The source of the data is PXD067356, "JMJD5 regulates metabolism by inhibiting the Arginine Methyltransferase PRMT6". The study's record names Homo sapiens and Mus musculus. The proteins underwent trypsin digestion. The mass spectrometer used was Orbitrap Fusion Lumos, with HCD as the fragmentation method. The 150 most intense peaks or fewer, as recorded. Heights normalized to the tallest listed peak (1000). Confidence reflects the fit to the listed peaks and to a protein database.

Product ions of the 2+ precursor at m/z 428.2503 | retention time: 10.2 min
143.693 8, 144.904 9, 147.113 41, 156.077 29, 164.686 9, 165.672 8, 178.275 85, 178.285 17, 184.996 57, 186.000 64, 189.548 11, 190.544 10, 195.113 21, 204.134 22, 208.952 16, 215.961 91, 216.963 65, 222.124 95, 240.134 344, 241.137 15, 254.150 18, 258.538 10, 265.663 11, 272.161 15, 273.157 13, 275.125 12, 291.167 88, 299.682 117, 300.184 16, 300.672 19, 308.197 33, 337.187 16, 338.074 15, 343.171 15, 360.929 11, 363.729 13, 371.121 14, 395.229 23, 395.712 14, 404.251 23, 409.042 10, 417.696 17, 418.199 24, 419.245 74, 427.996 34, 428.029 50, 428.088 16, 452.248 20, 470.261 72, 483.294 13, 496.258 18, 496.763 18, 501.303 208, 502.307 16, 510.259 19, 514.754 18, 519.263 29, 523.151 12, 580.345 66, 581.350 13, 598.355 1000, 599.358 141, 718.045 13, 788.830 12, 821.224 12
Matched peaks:
| m/z | ion |
|---|---|
| 147.113 | y1+ |
| 204.134 | y2+ |
| 291.167 | y3+ |
| 404.251 | y4+ |
| 501.303 | y5+ |
| 598.355 | y6+ |
| 299.682 | y6++ |
| 363.729 | y7++ |
| 452.248 | b4+ |
| 273.157 | y3-H2O+ |
| 483.294 | y5-H2O+ |
| 580.345 | y6-H2O+ |
| 240.134 | b2-H2O+ |
| 337.187 | b3-H2O+ |
| 419.245 | p-H2O++ |
| 195.113 | int. PP |
| 308.197 | int. PPI |
| 395.229 | int. PPIS |
| 241.137 | b2-H2O+ isotope |
| 300.184 | y6++ isotope |
| 502.307 | y5+ isotope |
| 581.350 | y6-H2O+ isotope |
| 599.358 | y6+ isotope |
Possible sequences: {"EKPPISGK": "almost certain"}
Modified residues: none
Molecular formula: C38H66N10O12
Monoisotopic mass: 854.4862 Da
Precursor error: -0.1 ppm
Matched intensity: 68%
Cleavages seen: 7 of 7
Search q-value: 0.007
Measured neutral mass: 854.486 Da
Order not shown by the fragments: none